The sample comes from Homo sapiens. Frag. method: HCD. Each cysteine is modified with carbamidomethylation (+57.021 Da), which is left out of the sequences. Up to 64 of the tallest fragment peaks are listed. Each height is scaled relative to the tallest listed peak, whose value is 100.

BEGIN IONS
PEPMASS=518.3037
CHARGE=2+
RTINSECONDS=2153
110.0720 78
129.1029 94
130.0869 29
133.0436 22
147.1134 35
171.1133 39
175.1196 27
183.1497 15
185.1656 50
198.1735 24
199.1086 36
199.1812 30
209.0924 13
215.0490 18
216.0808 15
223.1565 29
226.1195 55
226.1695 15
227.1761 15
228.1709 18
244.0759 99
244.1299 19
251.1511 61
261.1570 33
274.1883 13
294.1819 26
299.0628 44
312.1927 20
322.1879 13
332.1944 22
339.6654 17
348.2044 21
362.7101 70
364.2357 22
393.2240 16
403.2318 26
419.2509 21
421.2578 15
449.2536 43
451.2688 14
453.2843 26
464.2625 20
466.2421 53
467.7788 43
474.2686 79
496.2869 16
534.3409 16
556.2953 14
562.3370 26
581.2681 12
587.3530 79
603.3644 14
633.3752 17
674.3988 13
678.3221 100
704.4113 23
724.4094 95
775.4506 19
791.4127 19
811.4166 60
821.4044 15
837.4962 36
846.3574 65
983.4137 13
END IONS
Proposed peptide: TPLHIAAANK (confidence 0.99)
Modified residues: none
Share of listed intensity explained: 57%
Residues whose order the peaks leave open: none
Marked peaks: 724.4094 y7; 129.1029 y1-H2O; 474.2686 y5; 587.3530 y6; 110.0720 immonium H; 362.7101 y7++; 251.1511 int. LH; 467.7788 y9++; 449.2536 b4; 171.1133 a2; 199.1086 b2; 837.4962 y8; 147.1134 y1; 261.1570 y2; 223.1565 int. LH-CO; 130.0869 y1-NH3; 403.2318 y4; 294.1819 y6++; 562.3370 b5; 704.4113 b7; 364.2357 int. LHI; 332.1944 y3; 348.2044 int. PLH; 419.2509 y8++; 312.1927 b3; 244.1299 y2-NH3; 775.4506 b8; 633.3752 b6; 534.3409 a5; 393.2240 int. HIAA; 421.2578 a4; 603.3644 int. PLHIAA; 322.1879 int. HIA